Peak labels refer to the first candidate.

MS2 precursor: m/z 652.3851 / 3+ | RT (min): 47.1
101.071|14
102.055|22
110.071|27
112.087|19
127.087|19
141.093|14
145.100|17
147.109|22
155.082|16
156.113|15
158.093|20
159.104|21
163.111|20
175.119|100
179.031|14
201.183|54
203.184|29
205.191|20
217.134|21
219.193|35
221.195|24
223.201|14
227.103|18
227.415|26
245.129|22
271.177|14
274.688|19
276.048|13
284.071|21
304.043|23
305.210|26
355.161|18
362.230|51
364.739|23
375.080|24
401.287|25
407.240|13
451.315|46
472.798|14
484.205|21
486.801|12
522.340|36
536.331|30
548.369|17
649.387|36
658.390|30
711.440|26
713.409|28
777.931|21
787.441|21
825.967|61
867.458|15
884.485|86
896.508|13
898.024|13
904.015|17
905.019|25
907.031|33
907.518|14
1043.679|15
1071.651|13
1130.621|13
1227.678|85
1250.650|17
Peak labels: 175.119 y1, 401.287 y3, 658.390 y5, 787.441 y6, 884.485 y7, 1130.621 y9, 1227.678 y10, 362.230 b1, 364.739 b4++, 486.801 b6++, 1071.651 b7, 536.331 b7++, 649.387 b9++, 713.409 b10++, 777.931 b11++, 158.093 y1-NH3, 271.177 y2-NH3, 867.458 y7-NH3, 711.440 b4-NH3, 825.967 b12-NH3++, 217.134 internal PF-CO, 227.103 internal PE, 245.129 internal PF, 355.161 internal PEQ, 484.205 internal PEQE, 101.071 imm. Q, 102.055 imm. E, 112.087 imm. R-NH3, 305.210 whole tag
ID: (itraq8)-GPLRPFVPEQELLR
Chance of being right: 99%
Molecular formula: C83[13C]7H147N24[15N]O23 | Bonds covered: 10 of 13 | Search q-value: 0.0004 | Precursor neutral mass: 1954.133 Da

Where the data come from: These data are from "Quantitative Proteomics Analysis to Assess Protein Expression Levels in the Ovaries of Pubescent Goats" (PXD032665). The sample was taken from Capra hircus. The protease here was trypsin. Measured on Q Exactive HF.